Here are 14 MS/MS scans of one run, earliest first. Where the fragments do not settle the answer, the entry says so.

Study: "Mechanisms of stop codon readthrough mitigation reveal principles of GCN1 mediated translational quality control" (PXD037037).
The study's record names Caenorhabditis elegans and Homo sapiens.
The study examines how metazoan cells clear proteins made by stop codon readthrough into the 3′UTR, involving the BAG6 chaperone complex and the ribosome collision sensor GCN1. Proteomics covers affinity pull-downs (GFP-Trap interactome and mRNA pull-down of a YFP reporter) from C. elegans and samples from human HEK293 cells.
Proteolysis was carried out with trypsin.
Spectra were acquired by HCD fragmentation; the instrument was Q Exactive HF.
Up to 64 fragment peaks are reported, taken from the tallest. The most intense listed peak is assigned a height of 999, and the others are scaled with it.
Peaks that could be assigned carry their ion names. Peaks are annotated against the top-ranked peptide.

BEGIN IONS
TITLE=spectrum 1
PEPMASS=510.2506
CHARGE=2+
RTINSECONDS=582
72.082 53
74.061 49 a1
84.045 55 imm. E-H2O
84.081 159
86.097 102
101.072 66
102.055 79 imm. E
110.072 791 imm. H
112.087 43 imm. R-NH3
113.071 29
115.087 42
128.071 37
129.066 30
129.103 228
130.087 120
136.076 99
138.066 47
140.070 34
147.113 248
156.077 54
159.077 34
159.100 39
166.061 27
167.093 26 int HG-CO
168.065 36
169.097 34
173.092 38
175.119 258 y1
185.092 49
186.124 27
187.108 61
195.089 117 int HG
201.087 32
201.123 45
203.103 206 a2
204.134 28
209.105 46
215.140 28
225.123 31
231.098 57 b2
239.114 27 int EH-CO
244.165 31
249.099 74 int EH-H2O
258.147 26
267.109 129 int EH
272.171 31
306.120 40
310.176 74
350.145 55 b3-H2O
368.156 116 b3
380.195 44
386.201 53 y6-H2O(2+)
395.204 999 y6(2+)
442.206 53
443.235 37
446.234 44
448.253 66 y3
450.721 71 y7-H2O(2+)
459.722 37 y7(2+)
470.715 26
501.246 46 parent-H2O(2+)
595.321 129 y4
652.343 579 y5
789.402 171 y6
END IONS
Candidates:
- TEHGFSK(+58.01)R | 75%
Measured neutral mass: 1018.487 Da

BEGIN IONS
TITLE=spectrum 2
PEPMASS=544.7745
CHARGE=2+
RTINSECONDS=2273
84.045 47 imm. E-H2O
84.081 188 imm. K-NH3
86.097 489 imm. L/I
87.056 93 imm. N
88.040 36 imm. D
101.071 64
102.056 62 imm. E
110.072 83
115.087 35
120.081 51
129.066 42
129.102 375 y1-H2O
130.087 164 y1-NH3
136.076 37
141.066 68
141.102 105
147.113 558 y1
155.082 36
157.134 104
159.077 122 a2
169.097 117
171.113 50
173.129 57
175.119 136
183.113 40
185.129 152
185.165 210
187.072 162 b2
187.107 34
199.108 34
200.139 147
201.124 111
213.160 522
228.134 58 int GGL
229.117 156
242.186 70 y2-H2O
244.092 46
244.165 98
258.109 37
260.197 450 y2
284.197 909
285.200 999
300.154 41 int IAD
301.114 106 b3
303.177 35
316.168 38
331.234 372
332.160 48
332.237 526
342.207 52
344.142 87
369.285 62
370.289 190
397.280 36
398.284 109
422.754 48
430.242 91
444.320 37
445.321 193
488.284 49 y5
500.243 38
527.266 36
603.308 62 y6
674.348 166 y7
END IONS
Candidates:
- GENIADNGGLK isolated at M+1 | 50%
- GENIADNGGIK isolated at M+1 | 50%
Measured neutral mass: 1087.534 Da (M+1 peak)

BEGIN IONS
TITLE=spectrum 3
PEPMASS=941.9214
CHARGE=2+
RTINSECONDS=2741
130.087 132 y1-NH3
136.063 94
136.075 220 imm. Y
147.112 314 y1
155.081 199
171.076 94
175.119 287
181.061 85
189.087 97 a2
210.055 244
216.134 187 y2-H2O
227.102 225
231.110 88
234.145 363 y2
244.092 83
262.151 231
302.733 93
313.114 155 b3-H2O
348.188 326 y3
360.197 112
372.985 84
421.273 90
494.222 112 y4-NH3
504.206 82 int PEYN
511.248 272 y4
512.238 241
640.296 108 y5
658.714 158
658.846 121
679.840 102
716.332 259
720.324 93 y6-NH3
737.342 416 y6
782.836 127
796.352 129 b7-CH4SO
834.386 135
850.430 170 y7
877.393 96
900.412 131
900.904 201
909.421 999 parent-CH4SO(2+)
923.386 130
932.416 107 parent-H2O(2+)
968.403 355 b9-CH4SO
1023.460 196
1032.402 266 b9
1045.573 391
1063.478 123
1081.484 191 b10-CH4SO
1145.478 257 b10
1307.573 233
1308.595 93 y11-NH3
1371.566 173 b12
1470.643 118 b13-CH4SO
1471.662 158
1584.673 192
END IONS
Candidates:
- ESNEPM(+15.99)RGDLPEYNSK isolated at M+1 | 85%
Bonds covered: 7 of 15
Measured neutral mass: 1881.828 Da (M+1 peak)

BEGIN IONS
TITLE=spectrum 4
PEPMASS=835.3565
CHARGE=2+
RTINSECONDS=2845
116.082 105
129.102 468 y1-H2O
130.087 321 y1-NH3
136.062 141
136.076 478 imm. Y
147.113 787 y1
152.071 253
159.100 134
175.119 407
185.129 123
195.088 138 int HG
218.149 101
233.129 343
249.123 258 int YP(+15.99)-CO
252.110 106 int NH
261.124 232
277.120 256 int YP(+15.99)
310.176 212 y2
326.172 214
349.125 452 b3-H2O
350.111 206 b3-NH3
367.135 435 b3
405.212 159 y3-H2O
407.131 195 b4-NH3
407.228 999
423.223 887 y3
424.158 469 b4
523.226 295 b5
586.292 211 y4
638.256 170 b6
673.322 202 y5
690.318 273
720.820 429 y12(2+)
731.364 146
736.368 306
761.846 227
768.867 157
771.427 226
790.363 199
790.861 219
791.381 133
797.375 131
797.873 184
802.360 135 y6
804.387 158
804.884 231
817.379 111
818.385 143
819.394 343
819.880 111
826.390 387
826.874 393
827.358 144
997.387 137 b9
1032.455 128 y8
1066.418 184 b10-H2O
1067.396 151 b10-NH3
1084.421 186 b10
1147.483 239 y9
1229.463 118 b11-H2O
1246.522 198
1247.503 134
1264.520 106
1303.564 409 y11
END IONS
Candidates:
- DNHGVDTEESYP(+15.99)YK | 75%
Measured neutral mass: 1668.698 Da

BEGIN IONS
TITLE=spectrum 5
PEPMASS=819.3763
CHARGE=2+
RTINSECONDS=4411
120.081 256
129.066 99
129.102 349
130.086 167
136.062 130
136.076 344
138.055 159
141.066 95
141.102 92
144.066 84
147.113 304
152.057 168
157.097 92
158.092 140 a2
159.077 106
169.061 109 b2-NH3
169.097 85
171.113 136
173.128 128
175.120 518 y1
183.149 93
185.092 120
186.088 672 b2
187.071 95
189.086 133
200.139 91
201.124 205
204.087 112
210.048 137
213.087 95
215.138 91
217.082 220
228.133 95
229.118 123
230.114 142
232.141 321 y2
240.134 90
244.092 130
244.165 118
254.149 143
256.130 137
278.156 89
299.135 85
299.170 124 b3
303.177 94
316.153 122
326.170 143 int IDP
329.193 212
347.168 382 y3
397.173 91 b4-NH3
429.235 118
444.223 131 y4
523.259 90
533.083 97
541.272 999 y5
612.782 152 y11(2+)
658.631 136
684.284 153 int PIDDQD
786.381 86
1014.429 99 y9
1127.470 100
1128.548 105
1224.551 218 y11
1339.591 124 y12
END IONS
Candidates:
- ANIDPIDDQDPPN(+0.98)GR | 95%
Mass error: +3.1 ppm
Bonds covered: 9 of 14
Measured neutral mass: 1636.738 Da

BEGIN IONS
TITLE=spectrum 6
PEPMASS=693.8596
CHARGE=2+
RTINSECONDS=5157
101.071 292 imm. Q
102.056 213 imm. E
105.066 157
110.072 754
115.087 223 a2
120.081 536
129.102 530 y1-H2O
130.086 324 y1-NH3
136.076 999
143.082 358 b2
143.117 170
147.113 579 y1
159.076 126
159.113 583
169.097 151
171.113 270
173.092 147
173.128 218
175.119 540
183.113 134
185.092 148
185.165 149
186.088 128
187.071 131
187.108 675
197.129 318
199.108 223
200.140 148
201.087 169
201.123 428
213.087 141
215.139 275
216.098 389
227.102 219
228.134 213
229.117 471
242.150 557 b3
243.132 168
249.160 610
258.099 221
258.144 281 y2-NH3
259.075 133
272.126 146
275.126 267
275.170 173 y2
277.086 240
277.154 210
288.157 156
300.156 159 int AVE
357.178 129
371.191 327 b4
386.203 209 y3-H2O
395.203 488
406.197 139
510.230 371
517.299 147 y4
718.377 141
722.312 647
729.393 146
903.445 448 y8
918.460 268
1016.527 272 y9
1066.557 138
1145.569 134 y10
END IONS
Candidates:
- AAVEIGEEALEQK | 99%
Mass error: +0.6 ppm
Bonds covered: 7 of 12
Measured neutral mass: 1385.705 Da
Specificity: one end was not made by the enzyme

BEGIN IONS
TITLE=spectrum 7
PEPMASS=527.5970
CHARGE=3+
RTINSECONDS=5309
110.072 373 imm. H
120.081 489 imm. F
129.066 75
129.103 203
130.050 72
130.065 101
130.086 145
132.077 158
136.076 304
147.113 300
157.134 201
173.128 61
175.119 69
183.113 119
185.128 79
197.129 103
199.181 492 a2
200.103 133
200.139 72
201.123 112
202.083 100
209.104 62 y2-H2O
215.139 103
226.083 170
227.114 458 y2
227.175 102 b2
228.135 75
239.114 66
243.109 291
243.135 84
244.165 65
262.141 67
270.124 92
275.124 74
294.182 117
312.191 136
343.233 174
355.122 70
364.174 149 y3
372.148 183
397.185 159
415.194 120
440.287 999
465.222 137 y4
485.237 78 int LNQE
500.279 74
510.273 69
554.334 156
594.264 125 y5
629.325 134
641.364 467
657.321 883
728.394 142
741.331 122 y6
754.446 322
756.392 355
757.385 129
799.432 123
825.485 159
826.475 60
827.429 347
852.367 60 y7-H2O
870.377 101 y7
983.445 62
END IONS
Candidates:
- LLNQELEFETHHA | 99%
Mass error: +3.9 ppm
Bonds covered: 7 of 12
Measured neutral mass: 1579.769 Da
Specificity: one end was not made by the enzyme

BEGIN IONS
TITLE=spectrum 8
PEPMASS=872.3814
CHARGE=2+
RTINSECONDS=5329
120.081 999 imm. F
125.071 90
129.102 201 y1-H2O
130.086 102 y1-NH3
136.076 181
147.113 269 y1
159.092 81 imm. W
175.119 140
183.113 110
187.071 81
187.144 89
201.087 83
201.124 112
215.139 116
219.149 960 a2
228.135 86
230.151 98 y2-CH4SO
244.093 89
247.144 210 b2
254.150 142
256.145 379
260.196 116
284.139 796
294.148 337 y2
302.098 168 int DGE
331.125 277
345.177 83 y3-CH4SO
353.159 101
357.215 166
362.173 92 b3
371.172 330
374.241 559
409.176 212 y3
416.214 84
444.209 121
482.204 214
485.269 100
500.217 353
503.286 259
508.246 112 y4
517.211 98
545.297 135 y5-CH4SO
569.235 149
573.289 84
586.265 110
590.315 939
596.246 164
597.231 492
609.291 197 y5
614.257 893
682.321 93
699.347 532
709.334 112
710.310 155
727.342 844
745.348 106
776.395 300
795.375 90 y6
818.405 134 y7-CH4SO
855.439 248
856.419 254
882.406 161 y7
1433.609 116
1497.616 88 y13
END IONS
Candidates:
- FVDGEDAQSWTVDM(+15.99)K | 99%
Mass error: +1.4 ppm
Bonds covered: 9 of 14
Measured neutral mass: 1742.748 Da

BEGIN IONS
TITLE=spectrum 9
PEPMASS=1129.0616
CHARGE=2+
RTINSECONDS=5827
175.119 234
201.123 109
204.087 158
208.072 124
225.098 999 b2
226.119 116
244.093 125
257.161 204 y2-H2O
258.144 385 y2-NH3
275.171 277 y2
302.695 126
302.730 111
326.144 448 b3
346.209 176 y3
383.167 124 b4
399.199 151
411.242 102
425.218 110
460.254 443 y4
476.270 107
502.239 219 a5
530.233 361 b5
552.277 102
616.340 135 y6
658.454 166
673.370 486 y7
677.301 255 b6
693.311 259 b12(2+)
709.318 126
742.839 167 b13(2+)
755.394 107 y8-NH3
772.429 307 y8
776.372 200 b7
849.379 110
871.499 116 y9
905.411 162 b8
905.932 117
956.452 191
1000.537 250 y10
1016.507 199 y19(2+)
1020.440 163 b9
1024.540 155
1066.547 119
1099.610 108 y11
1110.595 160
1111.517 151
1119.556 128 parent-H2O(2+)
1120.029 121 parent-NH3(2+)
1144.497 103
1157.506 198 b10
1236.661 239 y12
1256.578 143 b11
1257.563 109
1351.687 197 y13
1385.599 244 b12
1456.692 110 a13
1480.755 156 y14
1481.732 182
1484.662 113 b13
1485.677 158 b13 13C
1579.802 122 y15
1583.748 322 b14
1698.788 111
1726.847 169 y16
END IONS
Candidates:
- SHTGFFVEDHVEVVGGVNAQK isolated at M+1 | 99%
Bonds covered: 17 of 20
Measured neutral mass: 2256.109 Da (M+1 peak)

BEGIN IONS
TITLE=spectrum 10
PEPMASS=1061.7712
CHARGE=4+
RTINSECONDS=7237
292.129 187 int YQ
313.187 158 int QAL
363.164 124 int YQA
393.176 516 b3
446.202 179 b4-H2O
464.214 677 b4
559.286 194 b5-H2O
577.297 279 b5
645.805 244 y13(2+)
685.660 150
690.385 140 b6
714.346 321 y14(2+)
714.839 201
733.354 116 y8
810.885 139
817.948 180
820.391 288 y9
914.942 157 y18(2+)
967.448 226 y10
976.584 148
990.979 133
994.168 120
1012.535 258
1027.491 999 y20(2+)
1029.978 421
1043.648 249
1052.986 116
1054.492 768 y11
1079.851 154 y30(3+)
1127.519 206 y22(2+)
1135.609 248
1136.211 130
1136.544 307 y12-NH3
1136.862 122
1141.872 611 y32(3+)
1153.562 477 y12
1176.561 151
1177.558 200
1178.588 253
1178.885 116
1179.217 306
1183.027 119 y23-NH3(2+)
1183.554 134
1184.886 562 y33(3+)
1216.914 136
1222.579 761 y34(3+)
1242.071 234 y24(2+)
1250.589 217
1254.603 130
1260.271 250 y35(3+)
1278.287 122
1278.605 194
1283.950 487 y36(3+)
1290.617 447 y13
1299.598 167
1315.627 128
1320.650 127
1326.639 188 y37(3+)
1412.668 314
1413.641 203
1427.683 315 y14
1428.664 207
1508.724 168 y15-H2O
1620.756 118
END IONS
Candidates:
- TYQALLEGEEERLNLTQEAPQNTSVHHVSFSSGGASAQR isolated at M+2 | 85%
Bonds covered: 18 of 38
Measured neutral mass: 4243.056 Da (M+2 peak)

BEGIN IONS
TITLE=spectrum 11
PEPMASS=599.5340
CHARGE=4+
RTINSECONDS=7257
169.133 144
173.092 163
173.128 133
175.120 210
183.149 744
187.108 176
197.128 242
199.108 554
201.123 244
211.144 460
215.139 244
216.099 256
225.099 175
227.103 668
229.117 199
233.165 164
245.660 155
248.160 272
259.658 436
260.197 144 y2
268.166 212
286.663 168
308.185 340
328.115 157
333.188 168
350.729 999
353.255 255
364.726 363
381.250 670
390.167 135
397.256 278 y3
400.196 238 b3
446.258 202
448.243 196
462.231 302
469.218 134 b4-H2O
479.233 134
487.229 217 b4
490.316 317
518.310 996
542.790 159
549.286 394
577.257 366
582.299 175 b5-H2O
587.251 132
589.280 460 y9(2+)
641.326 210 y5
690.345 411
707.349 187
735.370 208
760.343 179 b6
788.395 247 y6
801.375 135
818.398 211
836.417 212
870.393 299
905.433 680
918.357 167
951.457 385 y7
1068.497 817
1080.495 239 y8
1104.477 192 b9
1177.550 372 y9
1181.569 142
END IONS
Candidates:
- VYHSLC(+57.02)SQEIPEYFEDHLK isolated at M+1 | 99%
Bonds covered: 11 of 18
Measured neutral mass: 2394.107 Da (M+1 peak)

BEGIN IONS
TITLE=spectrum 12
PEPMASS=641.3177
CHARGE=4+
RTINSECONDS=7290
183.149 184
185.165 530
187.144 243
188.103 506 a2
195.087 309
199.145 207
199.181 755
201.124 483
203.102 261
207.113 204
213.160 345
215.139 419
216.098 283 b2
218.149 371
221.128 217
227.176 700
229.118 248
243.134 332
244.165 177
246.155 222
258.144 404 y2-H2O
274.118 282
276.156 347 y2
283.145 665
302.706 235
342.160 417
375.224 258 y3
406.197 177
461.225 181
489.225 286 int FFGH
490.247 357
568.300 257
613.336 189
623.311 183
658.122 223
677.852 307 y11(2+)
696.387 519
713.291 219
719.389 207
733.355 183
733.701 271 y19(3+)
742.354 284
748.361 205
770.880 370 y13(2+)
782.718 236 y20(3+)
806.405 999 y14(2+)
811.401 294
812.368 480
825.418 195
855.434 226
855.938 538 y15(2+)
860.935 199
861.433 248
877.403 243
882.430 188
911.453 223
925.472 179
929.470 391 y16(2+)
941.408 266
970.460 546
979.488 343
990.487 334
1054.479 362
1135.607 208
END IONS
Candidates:
- NTFFGHFVAGETEEEVRHVVEK isolated at M+1 | 90%
Bonds covered: 9 of 21
Measured neutral mass: 2561.242 Da (M+1 peak)

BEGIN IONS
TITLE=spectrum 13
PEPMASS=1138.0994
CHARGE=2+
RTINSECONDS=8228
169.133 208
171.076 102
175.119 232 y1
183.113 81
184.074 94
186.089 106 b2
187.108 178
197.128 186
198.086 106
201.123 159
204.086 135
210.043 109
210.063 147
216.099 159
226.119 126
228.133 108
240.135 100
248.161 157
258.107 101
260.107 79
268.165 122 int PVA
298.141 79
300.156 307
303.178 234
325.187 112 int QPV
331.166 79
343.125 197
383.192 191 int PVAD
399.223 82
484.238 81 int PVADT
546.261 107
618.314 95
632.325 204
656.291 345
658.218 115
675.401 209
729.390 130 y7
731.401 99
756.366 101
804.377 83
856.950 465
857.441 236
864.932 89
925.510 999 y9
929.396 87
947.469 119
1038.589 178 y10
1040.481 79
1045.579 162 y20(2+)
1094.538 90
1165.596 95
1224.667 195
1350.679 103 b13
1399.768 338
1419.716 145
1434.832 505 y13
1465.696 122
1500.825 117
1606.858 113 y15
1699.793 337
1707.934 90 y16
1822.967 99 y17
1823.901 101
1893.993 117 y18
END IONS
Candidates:
- GQPVADTGDPIK(+58.01)IPVGPETLGR | 40%
Measured neutral mass: 2274.184 Da

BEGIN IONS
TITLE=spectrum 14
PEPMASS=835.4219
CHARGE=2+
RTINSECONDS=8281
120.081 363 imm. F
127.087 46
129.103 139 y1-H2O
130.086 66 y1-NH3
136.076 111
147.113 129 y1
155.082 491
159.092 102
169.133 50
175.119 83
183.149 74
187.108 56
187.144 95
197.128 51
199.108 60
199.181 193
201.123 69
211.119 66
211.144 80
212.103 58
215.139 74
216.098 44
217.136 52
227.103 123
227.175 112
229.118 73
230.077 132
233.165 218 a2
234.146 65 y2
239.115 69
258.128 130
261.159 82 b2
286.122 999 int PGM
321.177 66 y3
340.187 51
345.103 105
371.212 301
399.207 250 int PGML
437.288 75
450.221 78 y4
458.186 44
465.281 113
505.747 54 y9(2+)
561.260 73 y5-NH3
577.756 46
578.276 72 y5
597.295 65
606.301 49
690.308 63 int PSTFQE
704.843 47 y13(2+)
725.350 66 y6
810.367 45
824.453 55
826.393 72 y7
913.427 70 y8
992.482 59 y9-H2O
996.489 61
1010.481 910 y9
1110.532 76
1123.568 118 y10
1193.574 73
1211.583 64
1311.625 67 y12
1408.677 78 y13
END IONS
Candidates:
- LFPGMLPSTFQESSK isolated at M+1 | 99%
Bonds covered: 12 of 14
Measured neutral mass: 1668.829 Da (M+1 peak)